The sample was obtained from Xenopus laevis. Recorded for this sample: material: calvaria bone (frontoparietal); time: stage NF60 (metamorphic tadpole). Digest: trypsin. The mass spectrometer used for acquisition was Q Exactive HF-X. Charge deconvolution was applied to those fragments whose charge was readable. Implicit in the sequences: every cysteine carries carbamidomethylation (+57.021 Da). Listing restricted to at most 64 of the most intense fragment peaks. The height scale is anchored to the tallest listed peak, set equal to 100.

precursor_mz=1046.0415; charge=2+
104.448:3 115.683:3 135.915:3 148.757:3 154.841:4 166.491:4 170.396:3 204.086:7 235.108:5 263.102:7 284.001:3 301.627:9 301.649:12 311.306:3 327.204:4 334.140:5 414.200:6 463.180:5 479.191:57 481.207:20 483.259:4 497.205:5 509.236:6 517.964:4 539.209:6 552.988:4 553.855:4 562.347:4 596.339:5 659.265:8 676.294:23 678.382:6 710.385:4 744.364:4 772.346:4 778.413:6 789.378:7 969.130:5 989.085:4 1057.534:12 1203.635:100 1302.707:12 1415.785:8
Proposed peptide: DFAENVLVPLNTGIVSGW[Dioxidation]K
Reliability: 0.35
Next best: anything else (0.65)
Precursor neutral mass: 2090.068 Da
Ions assigned:
104.448 3 unassigned
115.683 3 unassigned
135.915 3 unassigned
148.757 3 unassigned
154.841 4 unassigned
166.491 4 unassigned
170.396 3 unassigned
204.086 7 unassigned
235.108 5 a2
263.102 7 b2
284.001 3 unassigned
301.627 9 unassigned
301.649 12 unassigned
311.306 3 unassigned
327.204 4 internal-NVL
334.140 5 b3
414.200 6 internal-AENV
463.180 5 b4
479.191 57 unassigned
481.207 20 unassigned
483.259 4 internal-PLNTG
497.205 5 unassigned
509.236 6 y4
517.964 4 unassigned
539.209 6 unassigned
552.988 4 unassigned
553.855 4 unassigned
562.347 4 unassigned
596.339 5 internal-PLNTGI
659.265 8 b6-17
676.294 23 b6
678.382 6 unassigned
710.385 4 unassigned
744.364 4 unassigned
772.346 4 b7-17
778.413 6 y7
789.378 7 b7
969.130 5 unassigned
989.085 4 unassigned
1057.534 12 unassigned
1203.635 100 y11
1302.707 12 y12
1415.785 8 y13